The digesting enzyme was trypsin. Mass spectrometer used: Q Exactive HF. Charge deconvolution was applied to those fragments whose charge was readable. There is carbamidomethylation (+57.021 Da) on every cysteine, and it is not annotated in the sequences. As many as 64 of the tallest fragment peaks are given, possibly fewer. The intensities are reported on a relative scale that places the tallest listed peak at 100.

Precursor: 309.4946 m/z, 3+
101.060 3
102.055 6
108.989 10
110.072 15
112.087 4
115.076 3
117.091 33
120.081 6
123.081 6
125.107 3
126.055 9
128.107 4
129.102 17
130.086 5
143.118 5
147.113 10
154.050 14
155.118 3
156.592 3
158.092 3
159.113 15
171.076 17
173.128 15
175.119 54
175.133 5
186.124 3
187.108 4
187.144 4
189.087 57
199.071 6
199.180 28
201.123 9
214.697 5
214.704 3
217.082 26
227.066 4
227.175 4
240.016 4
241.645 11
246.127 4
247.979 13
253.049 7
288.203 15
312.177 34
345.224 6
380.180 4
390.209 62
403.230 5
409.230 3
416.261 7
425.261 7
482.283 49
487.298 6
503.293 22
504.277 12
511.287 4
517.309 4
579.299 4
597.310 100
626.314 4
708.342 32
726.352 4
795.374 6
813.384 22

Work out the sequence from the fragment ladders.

The precursor at m/z 309.4946 with charge 3+ has a neutral mass of 925.462 Da.

y series, reading in from the C-terminus, initial value water plus a proton (19.018):
y1 175.119: +156.101 = R
y2 312.177: +137.058 = H
y3 425.261: +113.084 = L/I
y4 482.283: +57.022 = G
y5 597.310: +115.027 = D
y6 726.352: +129.042 = E
y7 813.384: +87.032 = S
The whole peptide (MH+) lies 113.09 above the last y ion, matching L/I

The sequence assigned to this spectrum is LSEDGLHR, and its computed mass is 925.462 Da. These steps cannot tell L from I.

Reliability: confident
Peaks accounted for: 102.06 E immonium; 110.07 H immonium; 112.09 R-NH3 immonium; 156.59 y2++; 158.09 y1-NH3; 173.13 a2; 175.12 y1; 189.09 int SE-CO; 199.07 int SE-H2O; 201.12 b2; 217.08 int SE; 241.65 y4++; 312.18 y2; 425.26 y3; 482.28 y4; 579.30 y5-H2O; 597.31 y5; 708.34 y6-H2O; 726.35 y6; 795.37 y7-H2O; 813.38 y7